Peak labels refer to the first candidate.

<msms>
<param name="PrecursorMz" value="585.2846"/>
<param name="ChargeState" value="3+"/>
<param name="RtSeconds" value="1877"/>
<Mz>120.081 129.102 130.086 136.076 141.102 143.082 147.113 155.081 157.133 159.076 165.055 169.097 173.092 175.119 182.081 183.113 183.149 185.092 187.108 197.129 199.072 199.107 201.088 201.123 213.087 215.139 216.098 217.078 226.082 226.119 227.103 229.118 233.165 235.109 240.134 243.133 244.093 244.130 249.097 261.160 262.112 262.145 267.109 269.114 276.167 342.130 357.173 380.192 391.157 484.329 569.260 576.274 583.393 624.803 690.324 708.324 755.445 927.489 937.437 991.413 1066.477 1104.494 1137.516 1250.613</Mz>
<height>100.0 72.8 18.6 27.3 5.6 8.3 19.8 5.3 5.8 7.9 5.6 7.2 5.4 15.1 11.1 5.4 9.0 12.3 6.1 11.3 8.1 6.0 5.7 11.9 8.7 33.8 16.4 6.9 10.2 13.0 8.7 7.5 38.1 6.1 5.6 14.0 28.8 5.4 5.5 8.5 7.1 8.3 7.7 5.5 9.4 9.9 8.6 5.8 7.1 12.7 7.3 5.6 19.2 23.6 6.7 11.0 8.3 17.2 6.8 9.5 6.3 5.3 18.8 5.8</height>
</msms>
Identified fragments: 120.081 is imm(F) | 129.102 is y1-H2O | 130.086 is y1-NH3 | 147.113 is y1 | 233.165 is a2 | 244.130 is y2-H2O | 261.160 is b2 | 569.260 is y9 2+ | 690.324 is y11 2+ | 937.437 is y7 | 1066.477 is y8 | 1137.516 is y9 | 1250.613 is y10
Leading candidate: LFNEIAEDREQFDK (prob. 0.99)
Modified residues: none
Chemical formula: C77H116N20O27
Monoisotopic mass: 1752.8319 Da
Intensity explained: 37%
Bonds covered: 7 of 13
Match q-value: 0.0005
Peptide ends: one end was not made by the enzyme
Residues whose order the peaks leave open: L1-F2, D8-D13

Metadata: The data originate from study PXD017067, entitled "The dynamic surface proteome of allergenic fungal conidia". Recorded for this sample: organism: Alternaria alternata; material: resting conidia. The sample was digested using trypsin. Acquisition was done on Q Exactive.